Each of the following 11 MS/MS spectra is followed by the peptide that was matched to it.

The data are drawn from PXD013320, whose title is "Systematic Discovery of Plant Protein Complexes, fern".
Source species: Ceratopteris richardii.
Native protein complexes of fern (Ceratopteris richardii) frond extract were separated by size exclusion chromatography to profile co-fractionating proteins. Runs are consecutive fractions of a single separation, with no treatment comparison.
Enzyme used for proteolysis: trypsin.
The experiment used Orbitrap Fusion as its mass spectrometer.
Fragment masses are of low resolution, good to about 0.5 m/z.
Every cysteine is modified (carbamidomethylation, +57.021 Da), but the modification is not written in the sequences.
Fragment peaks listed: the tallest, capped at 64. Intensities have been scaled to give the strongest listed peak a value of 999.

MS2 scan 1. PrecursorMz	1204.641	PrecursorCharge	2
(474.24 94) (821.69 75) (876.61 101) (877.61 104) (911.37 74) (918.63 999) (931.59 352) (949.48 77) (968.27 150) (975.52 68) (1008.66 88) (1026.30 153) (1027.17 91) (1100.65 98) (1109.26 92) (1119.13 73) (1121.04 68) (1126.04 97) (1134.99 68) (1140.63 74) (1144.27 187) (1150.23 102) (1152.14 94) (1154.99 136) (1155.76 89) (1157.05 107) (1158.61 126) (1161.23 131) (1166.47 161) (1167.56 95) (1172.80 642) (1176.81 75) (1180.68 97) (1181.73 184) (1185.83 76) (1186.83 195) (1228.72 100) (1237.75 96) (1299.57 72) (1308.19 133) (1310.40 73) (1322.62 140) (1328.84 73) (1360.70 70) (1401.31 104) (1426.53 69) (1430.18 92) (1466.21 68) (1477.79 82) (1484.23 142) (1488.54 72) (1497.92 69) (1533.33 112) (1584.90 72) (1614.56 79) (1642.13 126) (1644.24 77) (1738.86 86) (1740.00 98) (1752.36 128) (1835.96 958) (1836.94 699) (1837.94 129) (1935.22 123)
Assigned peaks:
ion	m/z
y10	1228.72
y13	1497.92
y14	1584.90
y15	1642.13
y15 2+	821.69
y16	1738.86
y17	1835.96
y17 2+	918.63
y18	1935.22
b4	474.24
b9	911.37
b12	1180.68
y19-H2O 2+	1008.66
b13-H2O	1299.57
y18 2+ or b10	968.27
y16 M+1	1740.00
y17 M+1	1836.94
Call: NM(ox)LVVPPGSGIVHQVNLEYLGR
Conf.: 0.90
Explained intensity: 41% | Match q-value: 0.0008

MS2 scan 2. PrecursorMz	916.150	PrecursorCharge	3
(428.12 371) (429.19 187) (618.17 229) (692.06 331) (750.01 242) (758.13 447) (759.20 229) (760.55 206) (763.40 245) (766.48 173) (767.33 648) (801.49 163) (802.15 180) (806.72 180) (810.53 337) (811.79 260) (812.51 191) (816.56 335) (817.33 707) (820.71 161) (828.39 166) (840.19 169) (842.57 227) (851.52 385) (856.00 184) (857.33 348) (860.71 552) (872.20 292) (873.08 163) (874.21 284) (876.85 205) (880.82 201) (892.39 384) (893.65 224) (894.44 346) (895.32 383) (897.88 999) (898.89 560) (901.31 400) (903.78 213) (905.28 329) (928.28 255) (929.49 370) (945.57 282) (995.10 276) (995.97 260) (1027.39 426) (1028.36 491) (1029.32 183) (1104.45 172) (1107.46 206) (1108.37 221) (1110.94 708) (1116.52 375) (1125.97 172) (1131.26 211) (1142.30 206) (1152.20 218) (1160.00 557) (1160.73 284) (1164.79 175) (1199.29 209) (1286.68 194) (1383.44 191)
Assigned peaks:
ion	m/z
y4	428.12
y7	758.13
y8	857.33
y9	928.28
y10	1027.39
y14	1383.44
y14 2+	692.06
y17 2+	851.52
b13 2+	760.55
b15 2+	860.71
b17 2+	945.57
b18 2+	995.10
b20 2+	1116.52
b21 2+	1160.00
b24 2+	1286.68
b20-H2O 2+	1107.46
y7 M+1	759.20
Call: ILRPESYWFNGVGTVVAVDQSPGVR
Conf.: 0.90
Explained intensity: 29% | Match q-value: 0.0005

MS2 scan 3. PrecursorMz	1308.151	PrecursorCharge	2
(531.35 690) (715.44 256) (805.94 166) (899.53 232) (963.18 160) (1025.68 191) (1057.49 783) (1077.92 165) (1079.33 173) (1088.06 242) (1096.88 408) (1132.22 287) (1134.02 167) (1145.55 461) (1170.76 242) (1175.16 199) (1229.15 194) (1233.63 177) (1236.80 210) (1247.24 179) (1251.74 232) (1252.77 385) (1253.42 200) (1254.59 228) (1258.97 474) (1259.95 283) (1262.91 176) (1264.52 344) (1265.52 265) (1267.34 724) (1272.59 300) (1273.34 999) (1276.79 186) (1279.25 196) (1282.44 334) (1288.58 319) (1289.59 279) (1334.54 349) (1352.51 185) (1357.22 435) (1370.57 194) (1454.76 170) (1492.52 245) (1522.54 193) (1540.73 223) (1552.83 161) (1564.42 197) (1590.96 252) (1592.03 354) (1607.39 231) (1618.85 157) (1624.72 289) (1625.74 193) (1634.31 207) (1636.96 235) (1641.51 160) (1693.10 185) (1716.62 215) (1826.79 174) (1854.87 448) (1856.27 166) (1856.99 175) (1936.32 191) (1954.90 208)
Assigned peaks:
ion	m/z
y5	531.35
y7	715.44
y9	899.53
y11	1057.49
y12	1170.76
y14	1370.57
y16	1590.96
y18	1854.87
b9	1025.68
b14-H2O	1540.73
b19-NH3	1954.90
Call: NTM(ox)ELGVYTGYSLLGTALALPDDGK
Conf.: 0.90
Explained intensity: 21% | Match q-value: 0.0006

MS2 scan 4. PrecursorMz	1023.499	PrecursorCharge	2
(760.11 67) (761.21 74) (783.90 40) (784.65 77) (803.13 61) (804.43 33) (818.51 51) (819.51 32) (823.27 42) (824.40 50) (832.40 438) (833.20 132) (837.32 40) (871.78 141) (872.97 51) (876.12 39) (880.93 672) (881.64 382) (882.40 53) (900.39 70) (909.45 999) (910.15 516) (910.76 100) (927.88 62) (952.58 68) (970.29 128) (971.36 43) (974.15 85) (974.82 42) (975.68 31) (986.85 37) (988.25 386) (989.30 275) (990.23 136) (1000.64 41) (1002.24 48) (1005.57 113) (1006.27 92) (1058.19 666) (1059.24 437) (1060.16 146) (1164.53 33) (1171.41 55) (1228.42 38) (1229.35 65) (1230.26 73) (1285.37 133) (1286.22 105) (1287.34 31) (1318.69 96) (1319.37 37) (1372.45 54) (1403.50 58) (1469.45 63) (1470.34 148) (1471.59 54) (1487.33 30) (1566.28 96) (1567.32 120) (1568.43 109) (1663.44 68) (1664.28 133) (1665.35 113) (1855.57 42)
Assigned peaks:
ion	m/z
y7	803.13
y10	1058.19
y11	1171.41
y12	1228.42
y13	1285.37
y16	1566.28
y16 2+	783.90
y17	1663.44
y17 2+	832.40
y18 2+	880.93
y19 2+	909.45
y20 2+	974.15
b8	761.21
b11	988.25
y18-H2O 2+	871.78
b11-H2O	970.29
b11-H2O M+1	971.36
b11 M+1	989.30
y10 M+1	1059.24
y13 M+1	1286.22
Call: VEGPPPPSGGLPGTENADQAR
Conf.: 0.99
Explained intensity: 56% | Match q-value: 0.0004

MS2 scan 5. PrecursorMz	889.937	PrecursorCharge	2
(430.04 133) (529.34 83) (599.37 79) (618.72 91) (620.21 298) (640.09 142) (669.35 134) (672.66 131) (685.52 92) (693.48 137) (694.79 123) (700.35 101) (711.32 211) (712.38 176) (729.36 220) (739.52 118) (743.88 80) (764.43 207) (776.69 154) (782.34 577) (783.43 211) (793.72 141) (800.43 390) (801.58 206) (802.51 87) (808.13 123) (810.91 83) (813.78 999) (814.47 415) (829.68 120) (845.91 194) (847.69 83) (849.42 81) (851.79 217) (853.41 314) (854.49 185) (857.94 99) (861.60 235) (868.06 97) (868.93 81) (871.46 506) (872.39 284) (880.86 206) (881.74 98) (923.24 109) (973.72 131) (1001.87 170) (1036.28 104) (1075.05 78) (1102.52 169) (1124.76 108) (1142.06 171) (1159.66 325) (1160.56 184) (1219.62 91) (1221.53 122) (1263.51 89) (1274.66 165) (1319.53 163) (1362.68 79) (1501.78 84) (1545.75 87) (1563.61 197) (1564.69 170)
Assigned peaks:
ion	m/z
y10	1102.52
y11	1159.66
y12	1274.66
y15	1563.61
y15 2+	782.34
b6	620.21
b10	1036.28
b13	1319.53
y15-H2O	1545.75
b15-H2O	1501.78
a14	1362.68
precursor-H2O 2+	880.86
y11 M+1	1160.56
y15 M+1	1564.69
Call: SKDSSDGTEEALVAELK
Conf.: 0.99
Explained intensity: 24% | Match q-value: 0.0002

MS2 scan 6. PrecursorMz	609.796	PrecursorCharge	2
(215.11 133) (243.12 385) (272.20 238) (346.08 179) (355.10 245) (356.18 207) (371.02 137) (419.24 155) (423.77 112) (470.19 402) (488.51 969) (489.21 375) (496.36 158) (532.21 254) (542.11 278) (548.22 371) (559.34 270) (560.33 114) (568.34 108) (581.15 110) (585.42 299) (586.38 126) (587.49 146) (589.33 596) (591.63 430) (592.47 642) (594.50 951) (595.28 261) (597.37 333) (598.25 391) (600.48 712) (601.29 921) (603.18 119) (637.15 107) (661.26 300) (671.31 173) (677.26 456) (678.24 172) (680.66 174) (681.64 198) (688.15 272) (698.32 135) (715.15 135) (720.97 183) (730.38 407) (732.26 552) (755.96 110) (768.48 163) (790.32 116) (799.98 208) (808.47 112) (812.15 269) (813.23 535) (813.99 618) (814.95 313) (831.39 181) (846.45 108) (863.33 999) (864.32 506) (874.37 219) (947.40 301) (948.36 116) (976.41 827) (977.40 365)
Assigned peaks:
ion	m/z
y2	272.20
y3	419.24
y4	548.22
y5	677.26
y6	863.33
y7	976.41
y7 2+	489.21
b2	243.12
b3	356.18
b5	671.31
b7	947.40
a2	215.11
precursor-H2O 2+	600.48
y5 M+1	678.24
y6 M+1	864.32
b7 M+1	948.36
y7 M+1	977.40
Call: LEIWEEM(ox)PR
Conf.: 0.99
Explained intensity: 32% | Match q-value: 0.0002

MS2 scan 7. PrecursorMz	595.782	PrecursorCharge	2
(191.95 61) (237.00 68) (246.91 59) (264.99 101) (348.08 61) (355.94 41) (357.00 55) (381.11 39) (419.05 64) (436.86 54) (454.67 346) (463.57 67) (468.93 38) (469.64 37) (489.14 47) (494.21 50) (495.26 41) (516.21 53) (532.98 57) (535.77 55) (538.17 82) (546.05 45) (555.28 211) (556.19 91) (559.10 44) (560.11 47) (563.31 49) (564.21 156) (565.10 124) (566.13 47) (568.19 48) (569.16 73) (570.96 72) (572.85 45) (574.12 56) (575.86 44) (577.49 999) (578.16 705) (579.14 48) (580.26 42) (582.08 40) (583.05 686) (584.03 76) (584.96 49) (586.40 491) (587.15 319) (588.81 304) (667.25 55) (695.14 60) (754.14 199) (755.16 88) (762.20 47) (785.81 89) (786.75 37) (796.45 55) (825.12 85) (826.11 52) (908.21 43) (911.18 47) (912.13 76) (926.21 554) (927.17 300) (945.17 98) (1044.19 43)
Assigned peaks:
ion	m/z
y4	538.17
y5	667.25
y6	754.14
y7	825.12
y8	926.21
b2	264.99
b9	1044.19
y3-H2O	357.00
y8-H2O	908.21
y8-H2O 2+	454.67
b2-H2O	246.91
b3-H2O	348.08
b4-H2O	419.05
b8-H2O	911.18
a2	237.00
precursor-H2O 2+	586.40
y6 M+1	755.16
y7 M+1	826.11
y8 M+1	927.17
Call: YTTASEYLDK
Conf.: 0.99
Explained intensity: 34% | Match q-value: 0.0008

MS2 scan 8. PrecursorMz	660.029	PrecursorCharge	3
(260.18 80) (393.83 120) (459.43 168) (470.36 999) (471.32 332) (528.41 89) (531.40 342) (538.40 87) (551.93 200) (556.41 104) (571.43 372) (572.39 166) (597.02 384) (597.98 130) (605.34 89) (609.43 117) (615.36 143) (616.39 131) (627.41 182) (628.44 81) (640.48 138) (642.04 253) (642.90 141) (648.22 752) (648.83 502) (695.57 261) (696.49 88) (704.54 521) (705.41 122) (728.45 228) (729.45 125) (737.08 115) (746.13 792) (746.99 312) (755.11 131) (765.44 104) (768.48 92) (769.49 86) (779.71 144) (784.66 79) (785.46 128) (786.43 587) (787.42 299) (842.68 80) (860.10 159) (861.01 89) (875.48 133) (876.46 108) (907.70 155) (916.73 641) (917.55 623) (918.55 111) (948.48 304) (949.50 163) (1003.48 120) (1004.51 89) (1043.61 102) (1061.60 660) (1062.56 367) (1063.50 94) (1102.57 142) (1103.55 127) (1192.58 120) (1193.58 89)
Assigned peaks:
ion	m/z
y2	260.18
y4	470.36
y5	571.43
y7	786.43
y8	917.55
y8 2+	459.43
b7	556.41
b8	627.41
b10	785.46
b11	948.48
b12	1061.60
b12 2+	531.40
b13	1192.58
b13 2+	597.02
b15 2+	704.54
b16 2+	755.11
b18 2+	860.10
b19 2+	916.73
y6-H2O	640.48
y7-H2O	768.48
b7-H2O	538.40
b8-H2O	609.43
b12-H2O	1043.61
b15-H2O 2+	695.57
b16-H2O 2+	746.13
b19-H2O 2+	907.70
y4 M+1	471.32
y5 M+1	572.39
b8 M+1	628.44
y7 M+1	787.42
y8 M+1	918.55
b11 M+1	949.50
b12 M+1	1062.56
b13 M+1	1193.58
Call: LGSGVAAASAYLMQSTPLIK
Conf.: 0.99
Explained intensity: 67% | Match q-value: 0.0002

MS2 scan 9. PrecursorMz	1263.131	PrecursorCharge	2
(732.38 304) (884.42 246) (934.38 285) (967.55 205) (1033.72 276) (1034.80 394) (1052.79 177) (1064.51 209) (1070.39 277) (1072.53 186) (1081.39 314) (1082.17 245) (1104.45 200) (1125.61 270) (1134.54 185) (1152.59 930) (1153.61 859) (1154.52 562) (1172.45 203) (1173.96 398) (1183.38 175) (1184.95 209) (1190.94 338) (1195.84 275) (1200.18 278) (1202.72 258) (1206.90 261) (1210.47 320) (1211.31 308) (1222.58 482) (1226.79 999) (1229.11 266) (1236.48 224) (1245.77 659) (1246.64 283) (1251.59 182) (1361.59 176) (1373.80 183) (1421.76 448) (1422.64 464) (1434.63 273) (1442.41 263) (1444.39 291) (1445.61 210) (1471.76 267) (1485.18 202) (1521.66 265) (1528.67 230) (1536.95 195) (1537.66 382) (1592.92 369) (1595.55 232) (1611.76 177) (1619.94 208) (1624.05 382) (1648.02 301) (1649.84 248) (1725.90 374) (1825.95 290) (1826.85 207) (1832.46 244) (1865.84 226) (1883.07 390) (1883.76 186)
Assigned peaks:
ion	m/z
y6	732.38
y8	934.38
y9	1081.39
y10	1152.59
y11	1251.59
y13	1421.76
y14	1536.95
y15	1624.05
y17	1825.95
y18	1883.07
b10	1104.45
b13	1373.80
y9-NH3	1064.51
y10-H2O	1134.54
y18-NH3	1865.84
b8-H2O	884.42
y10 M+1	1153.61
y13 M+1	1422.64
y17 M+1	1826.85
Call: VPLFWGTTSDGLVAFSDDESLLR
Conf.: 0.99
Explained intensity: 33% | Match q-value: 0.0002

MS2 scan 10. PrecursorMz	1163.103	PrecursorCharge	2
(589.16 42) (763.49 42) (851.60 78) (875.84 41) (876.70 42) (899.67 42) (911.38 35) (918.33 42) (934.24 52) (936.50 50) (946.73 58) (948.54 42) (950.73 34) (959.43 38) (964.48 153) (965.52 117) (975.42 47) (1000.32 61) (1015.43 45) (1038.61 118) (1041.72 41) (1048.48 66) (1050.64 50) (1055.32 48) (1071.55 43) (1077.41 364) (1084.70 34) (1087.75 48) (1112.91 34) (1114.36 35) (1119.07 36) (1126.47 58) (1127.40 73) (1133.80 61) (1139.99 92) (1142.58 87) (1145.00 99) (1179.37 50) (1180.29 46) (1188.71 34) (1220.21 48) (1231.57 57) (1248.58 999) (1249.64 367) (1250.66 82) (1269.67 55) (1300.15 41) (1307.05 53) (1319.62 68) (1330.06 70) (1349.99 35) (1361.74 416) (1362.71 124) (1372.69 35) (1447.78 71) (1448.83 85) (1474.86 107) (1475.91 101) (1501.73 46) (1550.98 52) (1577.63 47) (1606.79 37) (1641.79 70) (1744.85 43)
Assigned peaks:
ion	m/z
y5	589.16
y10	1038.61
y12	1248.58
y13	1361.74
y14	1474.86
b8	964.48
b9	1077.41
y12-NH3	1231.57
b11-H2O	1269.67
a8	936.50
b8 M+1	965.52
y12 M+1	1249.64
y13 M+1	1362.71
y14 M+1	1475.91
Call: LAMQEFMILPIGASSFTEALR
Conf.: 0.90
Explained intensity: 54% | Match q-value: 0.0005

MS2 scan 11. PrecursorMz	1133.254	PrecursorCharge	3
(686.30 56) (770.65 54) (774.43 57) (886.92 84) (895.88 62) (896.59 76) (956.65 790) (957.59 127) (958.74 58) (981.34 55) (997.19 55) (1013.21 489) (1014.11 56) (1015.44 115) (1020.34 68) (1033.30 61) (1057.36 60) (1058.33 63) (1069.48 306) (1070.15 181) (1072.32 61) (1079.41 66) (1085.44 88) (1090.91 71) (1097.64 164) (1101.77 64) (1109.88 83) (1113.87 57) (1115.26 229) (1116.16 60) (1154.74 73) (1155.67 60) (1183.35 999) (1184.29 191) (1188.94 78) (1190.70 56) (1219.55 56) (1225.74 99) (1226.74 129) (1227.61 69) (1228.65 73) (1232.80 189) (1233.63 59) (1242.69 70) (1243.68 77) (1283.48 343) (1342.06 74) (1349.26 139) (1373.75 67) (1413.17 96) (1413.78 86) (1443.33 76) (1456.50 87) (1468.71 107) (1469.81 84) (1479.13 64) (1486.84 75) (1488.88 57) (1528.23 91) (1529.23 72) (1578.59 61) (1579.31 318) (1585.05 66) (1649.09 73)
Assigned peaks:
ion	m/z
y13	1226.74
y20 2+	956.65
y21 2+	1013.21
y22 2+	1069.48
y24 2+	1154.74
y25 2+	1183.35
y26 2+	1232.80
y27 2+	1283.48
y29 2+	1413.17
y31 2+	1528.23
y32 2+	1579.31
b13	1373.75
b14	1486.84
b9-H2O	1015.44
b12-H2O	1242.69
b12-NH3	1243.68
b14-H2O or y30-H2O 2+	1468.71
Call: IQTTEEMTVGGILLPSSAQSKPQGGEVVAVGEGK
Conf.: 0.90
Explained intensity: 53% | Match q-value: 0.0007